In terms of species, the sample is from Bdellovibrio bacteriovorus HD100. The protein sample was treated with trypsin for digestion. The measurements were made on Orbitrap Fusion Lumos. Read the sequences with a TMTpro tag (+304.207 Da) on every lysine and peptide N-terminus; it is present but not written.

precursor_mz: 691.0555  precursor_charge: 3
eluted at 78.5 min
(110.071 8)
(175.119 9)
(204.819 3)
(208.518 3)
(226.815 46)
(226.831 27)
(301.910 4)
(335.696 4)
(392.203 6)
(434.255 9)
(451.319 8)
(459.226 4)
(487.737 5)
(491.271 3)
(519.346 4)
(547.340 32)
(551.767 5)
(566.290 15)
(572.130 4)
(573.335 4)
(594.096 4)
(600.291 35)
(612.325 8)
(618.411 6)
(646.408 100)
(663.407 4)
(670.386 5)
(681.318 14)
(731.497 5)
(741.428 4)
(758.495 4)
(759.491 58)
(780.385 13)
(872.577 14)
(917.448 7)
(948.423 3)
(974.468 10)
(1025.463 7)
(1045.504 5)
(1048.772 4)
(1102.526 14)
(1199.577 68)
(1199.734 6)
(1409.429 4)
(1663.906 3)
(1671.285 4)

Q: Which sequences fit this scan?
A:
1. ELVIIPGAGHVDLYDR | confident, 99%

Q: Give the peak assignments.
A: 110.071: immonium H, 175.119: y1, 434.255: b1, 459.226: y7^2+, 487.737: y8^2+, 519.346: a2, 547.340: b2, 551.767: y10^2+, 566.290: y4, 600.291: y11^2+, 618.411: a3, 646.408: b3, 681.318: y5, 731.497: a4, 759.491: b4, 780.385: y6, 872.577: b5, 917.448: y7, 974.468: y8, 1045.504: y9, 1102.526: y10, 1199.577: y11

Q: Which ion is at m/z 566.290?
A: That peak, m/z 566.290, is y4: the last 4 residues (LYDR), charge 1+.

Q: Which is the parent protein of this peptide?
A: Alpha/beta hydrolase superfamily protein (Bd3689, Q6MH67), residues 316 to 331.

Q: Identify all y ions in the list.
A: y1, y4, y5, y6, y7, y8, y9, y10 and y11.